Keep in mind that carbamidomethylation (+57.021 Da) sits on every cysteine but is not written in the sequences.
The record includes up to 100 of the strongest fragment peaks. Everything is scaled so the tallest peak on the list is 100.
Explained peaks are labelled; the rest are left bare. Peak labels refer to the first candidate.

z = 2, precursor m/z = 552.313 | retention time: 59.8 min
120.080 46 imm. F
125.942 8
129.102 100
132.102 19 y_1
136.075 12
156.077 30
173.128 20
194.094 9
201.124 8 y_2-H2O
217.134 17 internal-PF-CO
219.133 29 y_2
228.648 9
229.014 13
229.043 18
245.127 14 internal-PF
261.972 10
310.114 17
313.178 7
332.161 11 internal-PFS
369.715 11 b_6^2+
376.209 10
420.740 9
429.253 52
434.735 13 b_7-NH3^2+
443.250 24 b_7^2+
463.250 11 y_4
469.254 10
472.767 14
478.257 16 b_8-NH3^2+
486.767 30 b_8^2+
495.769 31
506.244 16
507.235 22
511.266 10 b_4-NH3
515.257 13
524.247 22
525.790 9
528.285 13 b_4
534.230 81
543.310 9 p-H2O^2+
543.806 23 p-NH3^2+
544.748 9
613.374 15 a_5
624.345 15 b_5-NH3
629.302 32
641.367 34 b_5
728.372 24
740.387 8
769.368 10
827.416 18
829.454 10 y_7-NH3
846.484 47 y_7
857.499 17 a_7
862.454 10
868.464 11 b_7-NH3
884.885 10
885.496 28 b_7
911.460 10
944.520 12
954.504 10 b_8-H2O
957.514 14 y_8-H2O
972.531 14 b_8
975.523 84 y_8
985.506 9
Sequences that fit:
  KENRLPFSI - secure
Elemental formula: C50H82N14O14
Theoretical neutral mass: 1102.6135 Da
Explained intensity: 47%
Protein: Ankyrin-3 (ANK3, Q12955)
Organism: Homo sapiens
Order not fixed by the main ion series: N3-R4

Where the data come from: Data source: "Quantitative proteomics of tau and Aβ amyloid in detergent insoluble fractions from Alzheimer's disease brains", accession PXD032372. Derived from Homo sapiens. Sample conditions: material: frontal cortex; clinical group: Alzheimer's disease. Digest: Lys-N. The instrument was Orbitrap Eclipse, and the fragmentation method was HCD.